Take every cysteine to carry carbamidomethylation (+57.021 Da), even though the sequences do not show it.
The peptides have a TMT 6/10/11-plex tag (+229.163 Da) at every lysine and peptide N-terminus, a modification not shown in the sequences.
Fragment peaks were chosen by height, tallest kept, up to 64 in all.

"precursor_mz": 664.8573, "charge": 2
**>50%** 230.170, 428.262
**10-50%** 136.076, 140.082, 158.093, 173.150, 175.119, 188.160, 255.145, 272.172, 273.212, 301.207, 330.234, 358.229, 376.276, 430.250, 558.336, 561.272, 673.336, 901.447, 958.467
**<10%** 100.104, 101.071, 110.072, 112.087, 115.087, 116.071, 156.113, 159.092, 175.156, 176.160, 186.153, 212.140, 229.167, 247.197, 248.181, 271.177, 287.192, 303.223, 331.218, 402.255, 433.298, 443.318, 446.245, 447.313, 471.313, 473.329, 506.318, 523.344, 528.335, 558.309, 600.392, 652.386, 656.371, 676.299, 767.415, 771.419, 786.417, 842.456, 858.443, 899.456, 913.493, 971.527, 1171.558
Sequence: AEQDLDGVPR
Confidence in the match: 99%
PTMs: only the fixed ones; Molecular formula: C53[13C]4H94N15[15N]O20; Theoretical neutral mass: 1327.6935 Da; Precursor mass error: +4.9 ppm; Backbone bonds with an ion: 9 of 9; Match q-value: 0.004; Observed mass: 1327.700 Da; Peptide ends: one end was not made by the enzyme
Labelled peaks: 175.12: y1 | 272.17: y2 | 428.26: y4 | 656.37: y6 | 899.46: y8 | 301.21: b1 | 430.25: b2 | 558.31: b3 | 673.34: b4 | 786.42: b5 | 901.45: b6 | 958.47: b7 | 158.09: y1-NH3 | 255.15: y2-NH3 | 273.21: a1 | 402.26: a2 | 101.07: imm. Q | 112.09: imm. R-NH3 | 230.17: tag ion

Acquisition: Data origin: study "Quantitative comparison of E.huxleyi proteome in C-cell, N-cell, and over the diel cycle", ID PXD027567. Sample: Emiliania huxleyi. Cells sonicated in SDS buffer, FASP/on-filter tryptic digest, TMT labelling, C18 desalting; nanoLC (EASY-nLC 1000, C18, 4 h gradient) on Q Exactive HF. Proteolytic enzyme: trypsin. Note that the data were acquired on Q Exactive HF with HCD fragmentation.